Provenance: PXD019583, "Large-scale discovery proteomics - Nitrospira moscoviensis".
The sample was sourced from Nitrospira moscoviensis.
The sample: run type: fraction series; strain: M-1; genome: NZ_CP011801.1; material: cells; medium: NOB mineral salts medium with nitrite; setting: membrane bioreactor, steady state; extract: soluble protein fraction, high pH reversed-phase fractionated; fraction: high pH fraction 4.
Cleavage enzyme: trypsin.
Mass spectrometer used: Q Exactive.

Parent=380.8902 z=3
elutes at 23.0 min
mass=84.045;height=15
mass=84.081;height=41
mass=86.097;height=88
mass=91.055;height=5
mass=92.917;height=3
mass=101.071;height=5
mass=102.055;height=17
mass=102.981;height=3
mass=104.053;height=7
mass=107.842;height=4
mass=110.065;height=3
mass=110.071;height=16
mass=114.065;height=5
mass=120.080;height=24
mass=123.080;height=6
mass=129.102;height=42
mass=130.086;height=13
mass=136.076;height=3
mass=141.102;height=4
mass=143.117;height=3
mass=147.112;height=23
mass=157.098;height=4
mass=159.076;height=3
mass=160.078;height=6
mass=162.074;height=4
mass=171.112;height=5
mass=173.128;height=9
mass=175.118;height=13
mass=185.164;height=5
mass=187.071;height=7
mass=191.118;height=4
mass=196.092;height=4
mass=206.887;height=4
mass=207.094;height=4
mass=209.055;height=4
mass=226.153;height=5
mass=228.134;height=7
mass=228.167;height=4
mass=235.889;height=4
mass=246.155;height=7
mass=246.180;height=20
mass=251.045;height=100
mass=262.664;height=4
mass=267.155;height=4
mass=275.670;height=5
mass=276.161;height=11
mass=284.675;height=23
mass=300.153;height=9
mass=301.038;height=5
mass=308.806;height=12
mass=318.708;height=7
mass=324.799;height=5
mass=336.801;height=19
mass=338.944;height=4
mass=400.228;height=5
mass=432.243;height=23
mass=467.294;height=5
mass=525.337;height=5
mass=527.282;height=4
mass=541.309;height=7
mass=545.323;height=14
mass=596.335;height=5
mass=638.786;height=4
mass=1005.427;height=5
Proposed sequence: PKQELLGEVK 98%
Mods: none
Chemical formula: C51H89N13O16
Precursor error: -5.5 ppm
Share of listed intensity explained: 44%
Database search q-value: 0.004
Species: Nitrospira moscoviensis
Measured neutral mass: 1139.649 Da
Annotation:
- Imm-E-H2O, 84.045
- Imm-K-NH3, 84.081
- Imm-L/I, 86.097
- Imm-Q, 101.071
- Imm-E, 102.055
- y1-H2O, 129.102
- y1-NH3, 130.086
- y1, 147.112
- b2, 226.153
- y2-H2O, 228.167
- y2, 246.180
- internal LGE, 300.153
- y4, 432.243
- y5, 545.323
- b5, 596.335